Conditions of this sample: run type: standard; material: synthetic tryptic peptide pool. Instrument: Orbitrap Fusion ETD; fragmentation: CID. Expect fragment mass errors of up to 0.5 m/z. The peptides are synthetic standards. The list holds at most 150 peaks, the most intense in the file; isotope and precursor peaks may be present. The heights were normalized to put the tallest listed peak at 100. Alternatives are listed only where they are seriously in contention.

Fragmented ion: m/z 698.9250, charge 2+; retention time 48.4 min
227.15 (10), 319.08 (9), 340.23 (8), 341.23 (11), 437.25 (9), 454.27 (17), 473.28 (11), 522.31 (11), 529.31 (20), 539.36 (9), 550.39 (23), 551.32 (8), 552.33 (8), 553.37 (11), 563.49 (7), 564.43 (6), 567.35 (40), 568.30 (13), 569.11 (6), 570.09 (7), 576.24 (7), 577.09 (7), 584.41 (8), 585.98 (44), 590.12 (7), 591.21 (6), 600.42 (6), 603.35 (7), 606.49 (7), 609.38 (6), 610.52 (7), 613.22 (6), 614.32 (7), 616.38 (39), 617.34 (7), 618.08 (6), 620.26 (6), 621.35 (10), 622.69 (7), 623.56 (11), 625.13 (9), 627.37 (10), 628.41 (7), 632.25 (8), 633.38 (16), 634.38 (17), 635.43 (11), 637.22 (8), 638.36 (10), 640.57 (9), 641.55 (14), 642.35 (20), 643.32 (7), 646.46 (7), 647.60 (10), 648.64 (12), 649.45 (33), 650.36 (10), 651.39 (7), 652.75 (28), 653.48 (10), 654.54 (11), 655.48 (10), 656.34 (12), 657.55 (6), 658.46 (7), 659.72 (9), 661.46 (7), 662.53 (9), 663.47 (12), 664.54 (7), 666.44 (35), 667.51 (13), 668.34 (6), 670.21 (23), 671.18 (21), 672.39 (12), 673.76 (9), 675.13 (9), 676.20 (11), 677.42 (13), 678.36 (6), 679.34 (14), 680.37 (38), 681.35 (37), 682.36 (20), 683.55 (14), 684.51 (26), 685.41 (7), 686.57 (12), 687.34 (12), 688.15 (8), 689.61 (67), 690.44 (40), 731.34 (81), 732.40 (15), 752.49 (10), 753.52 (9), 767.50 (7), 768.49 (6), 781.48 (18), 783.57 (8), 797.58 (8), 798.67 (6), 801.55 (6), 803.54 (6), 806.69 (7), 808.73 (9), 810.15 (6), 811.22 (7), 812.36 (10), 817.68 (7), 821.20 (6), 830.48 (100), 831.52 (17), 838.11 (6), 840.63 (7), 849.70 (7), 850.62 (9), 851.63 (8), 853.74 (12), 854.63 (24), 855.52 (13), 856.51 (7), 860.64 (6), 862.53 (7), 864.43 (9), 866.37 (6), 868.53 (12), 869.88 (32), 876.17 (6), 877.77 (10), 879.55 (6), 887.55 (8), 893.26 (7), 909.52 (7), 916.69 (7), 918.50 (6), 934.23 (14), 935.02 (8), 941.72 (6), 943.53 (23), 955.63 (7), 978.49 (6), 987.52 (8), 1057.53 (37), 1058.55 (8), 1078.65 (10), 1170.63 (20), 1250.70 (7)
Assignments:
319.08: y3 +TAK
529.31: y5 +PI
616.38: y6 +S
731.34: y7 +D
830.48: y8 +V
943.53: y9 +L
1057.53: y10 +N
1170.63: y11 +L
585.98: y11++
642.35: y12++ +L
227.15: b2 +LL
340.23: b3 +L
454.27: b4 +N
567.35: b5 +L
666.44: b6 +V
781.48: b7 +D
868.53: b8 +S
1078.65: b10 +PI
1250.70: b12 +TA
437.25: b4-NH3
550.39: b5-NH3
649.45: b6-NH3
539.36: a5
689.61: precursor-H2O++
551.32: b5-NH3 iso1
568.30: b5 iso1
617.34: y6 iso1
650.36: b6-NH3 iso1
667.51: b6 iso1
732.40: y7 iso1
831.52: y8 iso1
1058.55: y10 iso1
Putative IDs: {"LLLNLVDSPITAK": "very high"}
Elemental formula: C64H113N15O19
Calculated monoisotopic mass: 1395.8337 Da
Error: +1.2 ppm
Matched intensity: 39%
Backbone bonds with an ion: 10 of 12
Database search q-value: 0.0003
Cleavage: one end was not made by the enzyme
Residues whose order the peaks leave open: P9-I10, T11-A12